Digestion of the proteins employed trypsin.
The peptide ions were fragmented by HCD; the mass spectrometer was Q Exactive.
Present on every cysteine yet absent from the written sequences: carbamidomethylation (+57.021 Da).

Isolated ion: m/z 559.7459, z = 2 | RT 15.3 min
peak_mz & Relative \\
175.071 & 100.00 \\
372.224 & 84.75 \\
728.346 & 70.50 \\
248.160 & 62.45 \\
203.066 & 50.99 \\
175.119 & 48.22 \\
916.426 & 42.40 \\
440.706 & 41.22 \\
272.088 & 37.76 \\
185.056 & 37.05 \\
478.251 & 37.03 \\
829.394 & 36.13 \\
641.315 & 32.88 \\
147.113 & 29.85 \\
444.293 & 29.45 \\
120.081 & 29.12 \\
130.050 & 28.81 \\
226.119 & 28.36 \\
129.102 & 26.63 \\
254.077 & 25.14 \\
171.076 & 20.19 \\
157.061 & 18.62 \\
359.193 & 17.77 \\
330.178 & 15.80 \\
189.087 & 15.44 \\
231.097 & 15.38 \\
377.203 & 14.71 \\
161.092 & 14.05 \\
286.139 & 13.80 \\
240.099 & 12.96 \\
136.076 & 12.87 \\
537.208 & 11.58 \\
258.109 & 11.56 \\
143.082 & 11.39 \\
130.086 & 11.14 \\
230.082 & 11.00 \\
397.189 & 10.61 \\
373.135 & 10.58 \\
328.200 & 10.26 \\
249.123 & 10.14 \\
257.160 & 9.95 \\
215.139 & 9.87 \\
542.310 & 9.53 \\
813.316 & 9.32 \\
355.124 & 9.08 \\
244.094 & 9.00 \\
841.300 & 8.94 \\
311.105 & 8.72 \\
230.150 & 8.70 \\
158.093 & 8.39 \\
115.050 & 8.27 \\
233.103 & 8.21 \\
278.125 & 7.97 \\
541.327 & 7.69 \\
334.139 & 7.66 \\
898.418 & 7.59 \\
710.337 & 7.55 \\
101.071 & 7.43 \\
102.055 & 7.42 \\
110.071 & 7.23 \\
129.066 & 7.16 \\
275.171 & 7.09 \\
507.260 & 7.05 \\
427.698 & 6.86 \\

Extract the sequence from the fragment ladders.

From precursor m/z 559.7459 and charge 2+, the neutral mass comes to 1117.477 Da.

y series, read from the C-terminus, beginning at water plus a proton (19.018):
y1 147.113: +128.095 = K
y2 248.160: +101.047 = T
y3 377.203: +129.043 = E
y4 478.251: +101.048 = T
y5 641.315: +163.064 = Y
y6 728.346: +87.031 = S
y7 829.394: +101.048 = T
y8 916.426: +87.032 = S
Spacing between the final y ion and MH+: 202.06 = a gap that fits A + M, or D + S (order open)

The steps fix <gap 202.06>STSYTETK, where a mass stands for residues that they leave open.

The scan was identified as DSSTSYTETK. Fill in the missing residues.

202.06 Da is DS, whose residues add up to 202.059.
The peptide's calculated mass is 1117.478 Da.

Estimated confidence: near certain, 99%
Peak annotations: 147.113 y1, 248.160 y2, 377.203 y3, 478.251 y4, 641.315 y5, 728.346 y6, 829.394 y7, 916.426 y8, 203.066 b2, 129.102 y1-H2O, 130.086 y1-NH3, 230.150 y2-H2O, 359.193 y3-H2O, 710.337 y6-H2O, 898.418 y8-H2O, 185.056 b2-H2O, 272.088 b3-H2O, 373.135 b4-H2O, 175.071 a2, 161.092 int ST-CO, 171.076 int ST-H2O, 189.087 int ST, 231.097 int TE, 102.055 imm. E, 136.076 imm. Y